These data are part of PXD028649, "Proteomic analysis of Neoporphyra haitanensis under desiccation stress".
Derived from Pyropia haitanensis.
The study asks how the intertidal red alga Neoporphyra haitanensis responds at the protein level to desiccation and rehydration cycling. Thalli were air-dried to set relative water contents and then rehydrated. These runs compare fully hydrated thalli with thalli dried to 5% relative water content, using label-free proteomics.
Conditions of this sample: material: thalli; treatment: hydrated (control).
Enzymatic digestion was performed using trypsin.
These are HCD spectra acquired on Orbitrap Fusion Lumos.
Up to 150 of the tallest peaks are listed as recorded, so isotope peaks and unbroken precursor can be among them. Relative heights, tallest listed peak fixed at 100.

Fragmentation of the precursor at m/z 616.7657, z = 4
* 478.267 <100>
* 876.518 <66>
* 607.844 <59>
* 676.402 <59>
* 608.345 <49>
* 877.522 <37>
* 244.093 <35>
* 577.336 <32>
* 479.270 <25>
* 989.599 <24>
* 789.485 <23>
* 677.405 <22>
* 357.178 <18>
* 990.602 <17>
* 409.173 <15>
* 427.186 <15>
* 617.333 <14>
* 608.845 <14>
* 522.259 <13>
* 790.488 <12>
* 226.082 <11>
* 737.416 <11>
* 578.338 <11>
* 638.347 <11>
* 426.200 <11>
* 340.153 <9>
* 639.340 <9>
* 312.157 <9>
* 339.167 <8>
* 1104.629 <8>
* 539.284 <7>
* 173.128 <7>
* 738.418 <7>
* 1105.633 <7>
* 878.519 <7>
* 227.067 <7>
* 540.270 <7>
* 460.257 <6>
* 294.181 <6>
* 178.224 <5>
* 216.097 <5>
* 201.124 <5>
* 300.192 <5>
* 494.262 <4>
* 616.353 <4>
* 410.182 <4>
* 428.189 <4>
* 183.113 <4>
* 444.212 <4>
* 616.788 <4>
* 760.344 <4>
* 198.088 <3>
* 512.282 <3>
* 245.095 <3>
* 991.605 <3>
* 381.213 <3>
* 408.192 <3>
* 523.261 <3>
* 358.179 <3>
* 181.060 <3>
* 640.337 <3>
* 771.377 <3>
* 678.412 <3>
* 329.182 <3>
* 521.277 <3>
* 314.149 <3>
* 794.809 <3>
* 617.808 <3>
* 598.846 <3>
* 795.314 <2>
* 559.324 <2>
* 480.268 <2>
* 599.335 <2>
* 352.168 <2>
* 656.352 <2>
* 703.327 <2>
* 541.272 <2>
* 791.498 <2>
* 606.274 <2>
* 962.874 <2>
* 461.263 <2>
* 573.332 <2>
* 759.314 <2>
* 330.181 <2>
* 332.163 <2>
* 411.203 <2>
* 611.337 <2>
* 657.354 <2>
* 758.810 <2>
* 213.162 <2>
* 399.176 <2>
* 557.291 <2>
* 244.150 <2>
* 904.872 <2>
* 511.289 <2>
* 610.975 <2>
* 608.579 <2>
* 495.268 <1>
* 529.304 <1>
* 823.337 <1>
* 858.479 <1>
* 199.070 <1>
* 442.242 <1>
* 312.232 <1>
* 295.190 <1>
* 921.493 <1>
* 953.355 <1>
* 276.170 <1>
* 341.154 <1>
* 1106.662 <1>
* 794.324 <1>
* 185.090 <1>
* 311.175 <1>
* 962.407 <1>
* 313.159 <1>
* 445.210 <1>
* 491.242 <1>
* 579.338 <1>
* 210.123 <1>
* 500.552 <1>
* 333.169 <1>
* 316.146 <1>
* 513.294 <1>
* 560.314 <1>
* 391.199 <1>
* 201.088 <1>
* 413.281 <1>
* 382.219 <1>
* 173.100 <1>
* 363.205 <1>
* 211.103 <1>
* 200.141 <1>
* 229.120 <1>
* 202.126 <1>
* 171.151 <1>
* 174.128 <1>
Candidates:
1. QVEAIDYEEEFVDVGPDSQEK plus a calcium ion in place of two protons (+37.947 Da), site not determined (possible, 40%)
Measured neutral mass: 2463.034 Da
Annotated peaks: 200.141: a2, 210.123: b2-H2O, 329.182: a3, 339.167: b3-H2O, 340.153: b3-NH3, 341.154: b3-NH3 13C, 352.168: y6++, 357.178: b3, 358.179: b3 13C, 491.242: y4, 606.274: y5, 703.327: y6, 758.810: y13++, 759.314: y13++ 13C, 760.344: y7, 823.337: y14++, 904.872: y15++, 953.355: y16-H2O++